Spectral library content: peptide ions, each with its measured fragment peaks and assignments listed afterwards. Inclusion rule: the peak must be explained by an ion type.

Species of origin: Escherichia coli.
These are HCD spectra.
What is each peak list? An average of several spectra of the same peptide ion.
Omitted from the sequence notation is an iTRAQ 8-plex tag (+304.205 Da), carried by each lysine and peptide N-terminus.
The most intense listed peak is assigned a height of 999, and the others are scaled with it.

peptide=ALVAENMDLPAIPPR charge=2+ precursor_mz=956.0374
175.120 335 y1
272.174 35 y2
305.211 273 whole tag
348.253 75 a1
352.201 260 y3-NH3
369.227 592 y3
376.248 999 b1
489.334 465 b2
588.401 275 b3
650.400 157 y6
659.434 90 b4
763.488 612 y7
1123.591 56 y10
1148.581 132 b8
1261.672 93 b9
1323.694 269 y12
1422.729 159 y13
1535.816 179 y14
1536.814 213 y14 isotope
ID confidence: 0.99